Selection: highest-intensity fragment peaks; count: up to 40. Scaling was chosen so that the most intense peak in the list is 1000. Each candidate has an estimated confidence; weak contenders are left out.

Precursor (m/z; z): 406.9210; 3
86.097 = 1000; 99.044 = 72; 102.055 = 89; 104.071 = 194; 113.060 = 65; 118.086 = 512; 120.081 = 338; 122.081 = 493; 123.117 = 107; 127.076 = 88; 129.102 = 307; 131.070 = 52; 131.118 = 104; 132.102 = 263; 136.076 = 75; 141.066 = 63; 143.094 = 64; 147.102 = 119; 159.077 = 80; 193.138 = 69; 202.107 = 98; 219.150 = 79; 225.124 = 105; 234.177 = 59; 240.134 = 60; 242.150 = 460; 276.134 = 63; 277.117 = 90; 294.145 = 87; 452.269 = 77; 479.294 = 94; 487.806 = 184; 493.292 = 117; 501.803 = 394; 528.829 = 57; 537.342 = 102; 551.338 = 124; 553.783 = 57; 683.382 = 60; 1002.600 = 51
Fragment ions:
y1 +V	118.09
b7++	452.27
b8 +V	1002.60
b8++	501.80
b9++ +V	551.34
b2-H2O	240.13
b8-NH3++	493.29
int(EF)	277.12
imm L/I	86.10
imm E	102.06
imm F	120.08
Putative peptide: KEKKIEFVVV
How sure: 90%
Chemical formula: C58H99N13O15; Calculated monoisotopic mass: 1217.7384 Da; Backbone bonds with an ion: 3 of 9; Source protein: Trifunctional purine biosynthetic protein adenosine-3 (GART, P22102); Protein's organism: Homo sapiens

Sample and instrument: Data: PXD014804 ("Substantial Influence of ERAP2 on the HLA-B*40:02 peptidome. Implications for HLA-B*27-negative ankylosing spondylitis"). The sample derives from Homo sapiens. Sample conditions: strain: HMy2.C1R transfected with HLA-B*40:02; material: B lymphoblastoid cells; extract: HLA class I-bound peptides (W6/32 immunoaffinity, acid elution). A protease was not used on the sample before the peptides were measured. MS2 spectra: HCD, acquired on Q Exactive.